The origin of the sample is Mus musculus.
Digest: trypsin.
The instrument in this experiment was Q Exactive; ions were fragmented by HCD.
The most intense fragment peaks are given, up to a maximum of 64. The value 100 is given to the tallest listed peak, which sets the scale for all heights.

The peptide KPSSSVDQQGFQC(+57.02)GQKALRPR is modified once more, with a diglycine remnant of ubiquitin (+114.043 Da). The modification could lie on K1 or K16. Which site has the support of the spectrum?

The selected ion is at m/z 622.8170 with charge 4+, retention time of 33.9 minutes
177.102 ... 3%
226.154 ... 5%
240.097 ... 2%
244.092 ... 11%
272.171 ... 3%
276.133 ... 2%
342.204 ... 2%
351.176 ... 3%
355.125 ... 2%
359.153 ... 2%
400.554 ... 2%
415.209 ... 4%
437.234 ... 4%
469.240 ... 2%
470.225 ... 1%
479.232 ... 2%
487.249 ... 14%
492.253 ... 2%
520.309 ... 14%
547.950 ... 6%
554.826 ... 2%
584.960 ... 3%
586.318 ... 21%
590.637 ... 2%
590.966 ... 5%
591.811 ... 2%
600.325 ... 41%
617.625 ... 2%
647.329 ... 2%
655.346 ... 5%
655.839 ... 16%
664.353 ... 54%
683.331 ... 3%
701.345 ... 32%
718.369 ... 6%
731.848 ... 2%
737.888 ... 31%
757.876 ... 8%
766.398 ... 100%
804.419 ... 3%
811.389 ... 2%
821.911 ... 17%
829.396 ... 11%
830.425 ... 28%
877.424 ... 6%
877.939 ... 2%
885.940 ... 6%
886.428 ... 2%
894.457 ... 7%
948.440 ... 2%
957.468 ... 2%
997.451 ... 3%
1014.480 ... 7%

Position of the modification: K16. Written out: KPSSSVDQQGFQC(+57.02)GQK(+114.04)ALRPR. Agreement with y9++ at 600.325, y10++ at 664.353 and y12++ at 766.398 is found for K16 but not for K1.

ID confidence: 0.99
Identified fragments: 226.154 = b2, 244.092 = internal DQ, 272.171 = y2, 276.133 = internal FQ, 351.176 = b7++, 359.153 = internal PSSS, 400.554 = y9+++, 415.209 = b8++, 469.240 = b5-H2O, 470.225 = b5-NH3, 479.232 = b9++, 487.249 = b5, 492.253 = y11+++, 520.309 = y8++, 586.318 = b6, 591.811 = y9-NH3++, 600.325 = y9++, 655.839 = y10-NH3++, 664.353 = y10++, 683.331 = b7-H2O, 701.345 = b7, 737.888 = y11++, 757.876 = y12-NH3++, 766.398 = y12++, 811.389 = b8-H2O, 821.911 = y13-NH3++, 829.396 = b8, 830.425 = y13++, 885.940 = y14-NH3++, 894.457 = y14++, 957.468 = b9, 997.451 = b10-NH3, 1014.480 = b10